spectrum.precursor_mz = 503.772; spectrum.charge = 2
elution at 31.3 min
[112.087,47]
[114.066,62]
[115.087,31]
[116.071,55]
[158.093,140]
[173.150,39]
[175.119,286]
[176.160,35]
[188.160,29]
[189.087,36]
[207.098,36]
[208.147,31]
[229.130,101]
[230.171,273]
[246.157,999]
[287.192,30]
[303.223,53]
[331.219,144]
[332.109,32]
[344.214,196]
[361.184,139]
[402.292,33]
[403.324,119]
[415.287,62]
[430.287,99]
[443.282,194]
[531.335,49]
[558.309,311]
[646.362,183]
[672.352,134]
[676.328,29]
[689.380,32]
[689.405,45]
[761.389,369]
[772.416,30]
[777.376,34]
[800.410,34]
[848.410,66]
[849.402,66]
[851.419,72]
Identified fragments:
112.087 imm. R-NH3
158.093 y1-NH3
175.119 y1
229.130 y2-NH3
230.171 tag ion
246.157 y2
303.223 a1
331.219 b1
332.109 TDD internal
361.184 y3
402.292 a2
430.287 b2
531.335 b3
646.362 b4
676.328 y6
761.389 b5
Proposed sequence: [TMT6plex]-TVTDDAR
ID confidence: 0.99
Other possibilities: none
Mods: a TMT 6/10/11-plex tag on the N-terminus
Molecular formula: C38[13C]4H72N11[15N]O16
Calculated monoisotopic mass: 1005.5294 Da
Intensity explained: 63%
Backbone bonds with an ion: 6 of 6
Source protein: Large ribosomal subunit protein eL18B (RPL18B, P0CX50)
Protein positions: 86-92
Protein's organism: Saccharomyces cerevisiae
Measured neutral mass: 1005.529 Da
Order not fixed by the main ion series: none

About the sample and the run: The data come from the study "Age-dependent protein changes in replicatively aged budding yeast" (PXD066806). Sample origin: Saccharomyces cerevisiae. Sample conditions: strain: BY4743 (diploid); material: isolated nuclei. For digestion, trypsin was used. Measurements were performed with Q Exactive as the instrument.